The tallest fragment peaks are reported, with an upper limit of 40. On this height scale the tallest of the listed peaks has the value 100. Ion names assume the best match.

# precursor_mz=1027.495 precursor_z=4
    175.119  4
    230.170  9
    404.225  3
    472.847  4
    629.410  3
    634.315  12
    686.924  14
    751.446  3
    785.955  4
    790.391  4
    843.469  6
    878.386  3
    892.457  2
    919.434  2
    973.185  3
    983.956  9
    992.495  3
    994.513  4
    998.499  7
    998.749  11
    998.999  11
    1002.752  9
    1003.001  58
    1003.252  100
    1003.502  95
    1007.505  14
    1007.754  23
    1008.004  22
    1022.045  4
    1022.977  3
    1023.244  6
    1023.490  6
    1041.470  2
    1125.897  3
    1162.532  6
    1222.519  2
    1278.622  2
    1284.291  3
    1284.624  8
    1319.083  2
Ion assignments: parent-98(4+)+i = 1003.252, parent-98(4+)+2i = 1003.502, parent-98(4+) = 1003.001, b6(2+) = 686.924, y5 = 634.315, cleaved tag = 230.170, y14(2+) = 983.956, parent-17(4+) = 1023.244, parent-17(4+)+i = 1023.490, b9-98(2+) = 843.469, y17(2+) = 1162.532, y1 = 175.119, b12-98(2+) = 1022.045, b2(2+) = 472.847, y11(2+) = 790.391, b8-98(2+) = 785.955, y3 = 404.225, b7(2+) = 751.446, b5(2+) = 629.410, y7 = 878.386, y10 = 1222.519, y20-98(2+) = 1319.083, b9(2+) = 892.457, y15(2+) = 1041.470, y13(2+) = 919.434
Best match: (tmt)-K(tmt)K(tmt)PSEDES(ph)DLEDEEEK(tmt)SQEEDTEQTR
Posterior probability: 99%
Chemical formula: C155[13C]16H277N38[15N]4O71P | Share of listed intensity explained: 74% | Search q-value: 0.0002 | Order not shown by the fragments: K1-K2, P3-E5, S8-D9, L10-E11, S17-E19, E20-D21, T22-E23, Q24-T25

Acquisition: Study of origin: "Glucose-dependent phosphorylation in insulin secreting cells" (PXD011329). The sample is from Rattus norvegicus. Peptides were produced with trypsin as the protease. The measurements were made on LTQ Orbitrap Elite.